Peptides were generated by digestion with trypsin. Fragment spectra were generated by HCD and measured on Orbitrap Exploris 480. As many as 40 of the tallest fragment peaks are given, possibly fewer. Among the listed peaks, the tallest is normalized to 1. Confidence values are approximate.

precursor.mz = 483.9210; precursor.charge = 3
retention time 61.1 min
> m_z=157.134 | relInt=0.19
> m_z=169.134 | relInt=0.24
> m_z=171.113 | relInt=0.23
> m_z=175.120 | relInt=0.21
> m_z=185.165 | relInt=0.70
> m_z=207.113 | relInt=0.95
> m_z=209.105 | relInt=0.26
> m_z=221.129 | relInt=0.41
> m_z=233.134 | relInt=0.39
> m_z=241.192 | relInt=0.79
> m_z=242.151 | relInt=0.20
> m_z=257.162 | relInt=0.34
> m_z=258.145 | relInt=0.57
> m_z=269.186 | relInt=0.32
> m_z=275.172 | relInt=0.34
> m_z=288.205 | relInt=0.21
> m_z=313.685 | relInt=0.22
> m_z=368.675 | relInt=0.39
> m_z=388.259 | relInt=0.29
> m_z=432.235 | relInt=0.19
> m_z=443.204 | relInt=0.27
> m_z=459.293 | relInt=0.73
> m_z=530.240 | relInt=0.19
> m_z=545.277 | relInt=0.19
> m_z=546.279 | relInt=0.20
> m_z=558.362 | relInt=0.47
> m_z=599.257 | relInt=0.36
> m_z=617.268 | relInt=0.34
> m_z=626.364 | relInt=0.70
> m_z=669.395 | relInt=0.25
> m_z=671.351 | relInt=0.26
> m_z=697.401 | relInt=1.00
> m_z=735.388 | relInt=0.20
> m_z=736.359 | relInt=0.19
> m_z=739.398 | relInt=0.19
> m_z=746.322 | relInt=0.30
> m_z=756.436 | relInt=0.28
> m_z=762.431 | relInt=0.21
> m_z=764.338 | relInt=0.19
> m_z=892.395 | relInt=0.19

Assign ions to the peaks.
207.11	a2
257.16	y2-H2O
258.15	y2-NH3
275.17	y2
388.26	y3
443.20	b4
459.29	y4
530.24	b5
558.36	y5
599.26	b6-H2O
617.27	b6
669.40	y6-NH3
746.32	b7-H2O
764.34	b7
892.40	b8

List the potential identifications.
- SFAHSSFQVALQK - firm